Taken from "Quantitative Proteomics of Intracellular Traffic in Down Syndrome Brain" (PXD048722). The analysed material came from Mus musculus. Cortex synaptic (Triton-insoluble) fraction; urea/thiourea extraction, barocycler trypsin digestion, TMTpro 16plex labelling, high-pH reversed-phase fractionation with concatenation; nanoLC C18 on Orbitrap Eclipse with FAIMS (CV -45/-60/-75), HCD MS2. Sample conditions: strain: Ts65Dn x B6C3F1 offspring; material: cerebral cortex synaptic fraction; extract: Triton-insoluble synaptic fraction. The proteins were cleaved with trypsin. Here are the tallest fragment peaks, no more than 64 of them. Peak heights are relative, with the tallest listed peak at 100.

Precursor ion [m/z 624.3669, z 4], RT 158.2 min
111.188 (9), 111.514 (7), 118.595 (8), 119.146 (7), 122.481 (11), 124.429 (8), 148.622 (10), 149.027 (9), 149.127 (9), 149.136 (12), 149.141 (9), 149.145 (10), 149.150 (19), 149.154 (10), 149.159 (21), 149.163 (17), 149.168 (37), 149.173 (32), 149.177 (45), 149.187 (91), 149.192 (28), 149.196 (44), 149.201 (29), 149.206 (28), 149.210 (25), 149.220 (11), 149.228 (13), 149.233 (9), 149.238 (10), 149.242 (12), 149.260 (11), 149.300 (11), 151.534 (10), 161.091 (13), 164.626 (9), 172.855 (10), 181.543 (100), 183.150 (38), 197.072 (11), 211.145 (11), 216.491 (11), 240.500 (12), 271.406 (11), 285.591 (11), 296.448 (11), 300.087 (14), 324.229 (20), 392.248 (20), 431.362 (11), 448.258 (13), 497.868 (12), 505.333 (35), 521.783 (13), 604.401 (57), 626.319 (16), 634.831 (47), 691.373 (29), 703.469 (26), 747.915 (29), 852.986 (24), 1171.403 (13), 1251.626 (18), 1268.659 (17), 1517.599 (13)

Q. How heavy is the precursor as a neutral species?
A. The neutral mass is 2493.438 Da, from (m/z − 1.00728) × 4.

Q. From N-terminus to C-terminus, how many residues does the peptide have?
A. 19 amino acid residues.

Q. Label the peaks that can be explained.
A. y8^2 521.78, y10 +PE 1268.66, y10^2 634.83, y11^2 +I 691.37, y12^2 +L 747.92, y14^2 +PI 852.99, b1 +(tmtpro)-S 392.25, b2 +I 505.33, b3 +V 604.40, b4 +V 703.47, y10-NH3 1251.63, y10-NH3^2 626.32, internal PIL 324.23

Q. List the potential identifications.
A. (tmtpro)-SIVVSPILIPENQRQPFPR, probability 99%

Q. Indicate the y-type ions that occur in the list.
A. y8, y10, y11, y12 and y14.

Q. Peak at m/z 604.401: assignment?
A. m/z 604.401: b3, the first 3 residues (SIV), charge 1+.

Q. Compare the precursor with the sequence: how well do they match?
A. m/z (calc) = 624.3671; error = -0.3 ppm.